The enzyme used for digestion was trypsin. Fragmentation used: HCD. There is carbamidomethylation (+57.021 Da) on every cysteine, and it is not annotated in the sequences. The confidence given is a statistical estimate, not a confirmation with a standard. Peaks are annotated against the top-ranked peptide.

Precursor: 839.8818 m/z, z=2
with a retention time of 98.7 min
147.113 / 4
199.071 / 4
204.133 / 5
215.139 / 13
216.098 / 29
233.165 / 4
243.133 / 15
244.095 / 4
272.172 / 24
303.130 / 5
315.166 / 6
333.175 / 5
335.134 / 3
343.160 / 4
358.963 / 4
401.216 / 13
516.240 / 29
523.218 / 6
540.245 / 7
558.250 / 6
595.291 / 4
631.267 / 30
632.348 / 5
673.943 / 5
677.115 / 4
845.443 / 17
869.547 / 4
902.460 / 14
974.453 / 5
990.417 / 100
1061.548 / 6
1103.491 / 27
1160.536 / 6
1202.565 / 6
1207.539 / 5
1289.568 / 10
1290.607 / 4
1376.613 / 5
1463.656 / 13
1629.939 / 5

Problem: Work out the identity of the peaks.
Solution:
y2	272.172
y3	401.216
y4	516.240
y5	631.267
y8	990.417
y9	1103.491
y10	1202.565
y12	1376.613
y13	1463.656
b2	216.098
b3	303.130
b2-NH3	199.071
b6-H2O	558.250

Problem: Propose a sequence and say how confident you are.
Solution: {"SQSSSVIPFDDDEPR": "99%"}